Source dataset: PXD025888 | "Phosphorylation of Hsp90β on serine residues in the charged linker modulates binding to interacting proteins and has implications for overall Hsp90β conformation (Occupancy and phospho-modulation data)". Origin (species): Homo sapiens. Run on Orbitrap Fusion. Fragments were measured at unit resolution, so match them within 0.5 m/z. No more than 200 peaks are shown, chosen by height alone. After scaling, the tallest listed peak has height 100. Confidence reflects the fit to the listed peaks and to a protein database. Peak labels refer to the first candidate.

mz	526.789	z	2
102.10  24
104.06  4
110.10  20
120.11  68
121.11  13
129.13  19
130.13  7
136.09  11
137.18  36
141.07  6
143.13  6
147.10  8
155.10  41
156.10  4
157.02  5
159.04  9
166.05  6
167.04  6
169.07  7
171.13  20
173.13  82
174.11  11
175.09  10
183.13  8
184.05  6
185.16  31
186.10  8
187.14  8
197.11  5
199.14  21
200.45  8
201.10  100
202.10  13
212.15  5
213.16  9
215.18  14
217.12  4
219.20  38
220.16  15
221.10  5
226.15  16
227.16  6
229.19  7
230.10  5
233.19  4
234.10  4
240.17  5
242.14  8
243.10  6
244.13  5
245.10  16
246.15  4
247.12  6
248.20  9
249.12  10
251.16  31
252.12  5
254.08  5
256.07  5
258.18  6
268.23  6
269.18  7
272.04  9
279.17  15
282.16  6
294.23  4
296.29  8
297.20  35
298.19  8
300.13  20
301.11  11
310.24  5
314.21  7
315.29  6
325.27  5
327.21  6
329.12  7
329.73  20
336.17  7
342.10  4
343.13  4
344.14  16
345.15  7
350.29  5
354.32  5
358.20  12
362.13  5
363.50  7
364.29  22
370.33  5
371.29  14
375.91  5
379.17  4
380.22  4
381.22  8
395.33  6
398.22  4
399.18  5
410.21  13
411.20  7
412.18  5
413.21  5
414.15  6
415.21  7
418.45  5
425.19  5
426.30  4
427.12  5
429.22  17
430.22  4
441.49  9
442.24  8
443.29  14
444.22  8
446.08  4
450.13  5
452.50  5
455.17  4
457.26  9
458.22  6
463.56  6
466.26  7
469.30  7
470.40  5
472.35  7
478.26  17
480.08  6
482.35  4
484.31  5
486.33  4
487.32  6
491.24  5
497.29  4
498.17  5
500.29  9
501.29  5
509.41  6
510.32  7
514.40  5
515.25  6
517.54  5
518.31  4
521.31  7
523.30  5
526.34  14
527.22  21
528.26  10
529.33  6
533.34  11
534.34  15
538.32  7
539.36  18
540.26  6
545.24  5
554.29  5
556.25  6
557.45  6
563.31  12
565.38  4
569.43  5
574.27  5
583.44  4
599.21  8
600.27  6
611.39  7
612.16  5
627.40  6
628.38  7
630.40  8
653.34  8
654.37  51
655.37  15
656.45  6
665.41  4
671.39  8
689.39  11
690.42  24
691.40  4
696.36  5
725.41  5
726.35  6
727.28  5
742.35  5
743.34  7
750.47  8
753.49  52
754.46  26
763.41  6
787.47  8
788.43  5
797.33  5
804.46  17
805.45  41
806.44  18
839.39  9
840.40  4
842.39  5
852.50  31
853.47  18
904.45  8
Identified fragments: y(1) at 155.10 | y(2) at 226.15 | y(3) at 297.20 | y(4) at 410.21 | y(5) at 539.36 | y(6) at 654.37 | y(7) at 753.49 | y(8) at 852.50 | b(2) at 201.10 | b(3) at 300.13 | y(1)-18 at 137.18 | y(3)-18 at 279.17 | y(5)-18 at 521.31 | b(2)-18 at 183.13 | b(3)-18 at 282.16 | b(4)-18 at 381.22 | a(2) at 173.13 | a(4) at 371.29 | y(5) M+1 at 540.26 | y(6) M+1 at 655.37 | y(7) M+1 at 754.46 | y(8) M+1 at 853.47
Leading candidate: AEVVDEIAAK[+8.0142] [99%]
PTMs: a heavy SILAC label on K10
Monoisotopic mass: 1051.5641 Da
Explained intensity: 29%
From protein: Nuclear protein localization protein 4 homolog (NPLOC4, Q8TAT6)
Residues: 293-302
Observed mass: 1051.563 Da
Order not shown by the fragments: A1-E2